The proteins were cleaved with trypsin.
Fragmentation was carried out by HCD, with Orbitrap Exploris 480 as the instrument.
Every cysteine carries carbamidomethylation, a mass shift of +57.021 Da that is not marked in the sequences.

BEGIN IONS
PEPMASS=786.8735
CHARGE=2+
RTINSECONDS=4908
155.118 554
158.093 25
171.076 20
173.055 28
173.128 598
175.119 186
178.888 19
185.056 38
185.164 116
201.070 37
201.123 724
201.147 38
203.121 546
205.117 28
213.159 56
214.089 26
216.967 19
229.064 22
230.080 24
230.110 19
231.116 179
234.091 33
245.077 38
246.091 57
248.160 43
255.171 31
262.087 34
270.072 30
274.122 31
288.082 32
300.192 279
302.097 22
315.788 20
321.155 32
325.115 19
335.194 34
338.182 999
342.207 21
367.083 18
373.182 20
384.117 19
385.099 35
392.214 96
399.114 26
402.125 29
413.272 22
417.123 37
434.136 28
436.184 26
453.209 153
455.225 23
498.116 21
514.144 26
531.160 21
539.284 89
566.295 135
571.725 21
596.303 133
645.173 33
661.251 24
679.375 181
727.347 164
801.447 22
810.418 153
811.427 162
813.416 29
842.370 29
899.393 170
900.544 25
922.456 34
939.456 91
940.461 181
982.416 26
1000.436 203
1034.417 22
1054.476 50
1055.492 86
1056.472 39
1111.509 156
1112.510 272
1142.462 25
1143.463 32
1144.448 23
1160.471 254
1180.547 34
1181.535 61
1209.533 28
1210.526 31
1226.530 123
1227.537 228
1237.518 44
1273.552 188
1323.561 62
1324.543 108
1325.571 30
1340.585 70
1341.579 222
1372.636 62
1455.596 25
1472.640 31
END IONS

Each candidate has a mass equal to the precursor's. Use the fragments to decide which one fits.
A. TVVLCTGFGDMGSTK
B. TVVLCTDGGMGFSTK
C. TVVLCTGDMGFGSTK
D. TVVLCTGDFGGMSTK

Chosen: C (TVVLCTGDMGFGSTK).

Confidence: very high
What each peak is:
173.128 → a2
201.123 → b2
248.160 → y2
300.192 → b3
335.194 → y3
392.214 → y4
413.272 → b4
434.136 → int. CTGD
539.284 → y5
571.725 → y11-H2O++
596.303 → y6
727.347 → y7
842.370 → y8
899.393 → y9
982.416 → y10-H2O
1000.436 → y10
1142.462 → y11-H2O
1143.463 → y11-H2O 13C
1160.471 → y11
1181.535 → b11
1273.552 → y12
1325.571 → b13
1372.636 → y13